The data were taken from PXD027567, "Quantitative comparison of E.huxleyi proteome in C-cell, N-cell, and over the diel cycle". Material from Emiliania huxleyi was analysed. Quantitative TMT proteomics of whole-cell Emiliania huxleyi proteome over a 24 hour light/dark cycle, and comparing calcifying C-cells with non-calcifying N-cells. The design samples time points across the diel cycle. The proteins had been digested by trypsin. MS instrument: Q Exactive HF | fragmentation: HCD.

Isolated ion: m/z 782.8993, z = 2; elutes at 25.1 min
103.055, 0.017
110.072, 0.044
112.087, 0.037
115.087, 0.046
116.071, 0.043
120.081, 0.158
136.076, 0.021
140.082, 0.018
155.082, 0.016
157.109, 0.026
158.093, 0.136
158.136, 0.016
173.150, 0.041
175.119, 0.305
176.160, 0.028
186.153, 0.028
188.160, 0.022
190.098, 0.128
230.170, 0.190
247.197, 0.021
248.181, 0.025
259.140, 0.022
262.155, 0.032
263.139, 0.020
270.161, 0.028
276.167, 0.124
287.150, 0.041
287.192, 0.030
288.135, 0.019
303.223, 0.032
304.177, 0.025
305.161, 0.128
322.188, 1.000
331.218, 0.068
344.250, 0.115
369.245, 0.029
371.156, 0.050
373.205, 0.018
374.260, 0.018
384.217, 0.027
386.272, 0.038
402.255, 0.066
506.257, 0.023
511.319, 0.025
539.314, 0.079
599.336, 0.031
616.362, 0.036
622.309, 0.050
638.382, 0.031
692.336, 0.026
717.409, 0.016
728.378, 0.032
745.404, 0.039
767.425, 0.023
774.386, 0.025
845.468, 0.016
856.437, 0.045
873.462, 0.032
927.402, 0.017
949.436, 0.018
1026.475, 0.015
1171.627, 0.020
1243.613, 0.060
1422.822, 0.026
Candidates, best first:
  [+229.1629]-RTEEQPGTDFR (0.98)
PTMs: a TMT 6/10/11-plex tag on the N-terminus; Error: -0.2 ppm; Bonds covered: 6 of 10; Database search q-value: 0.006; Measured neutral mass: 1563.784 Da
Fragment ions: 112.087: immonium R-NH3, 120.081: immonium F, 155.082: internal PG, 157.109: y1-H2O, 158.093: y1-NH3, 175.119: y1, 230.170: cleaved tag, 304.177: y2-H2O, 305.161: y2-NH3, 322.188: y2, 371.156: internal PGTD, 386.272: b1, 599.336: b3-NH3, 616.362: b3, 622.309: b9 2+, 692.336: y6, 717.409: a4, 728.378: b4-NH3, 745.404: b4, 774.386: parent-NH3 2+, 845.468: a5, 856.437: b5-NH3, 873.462: b5, 949.436: y8, 1243.613: b9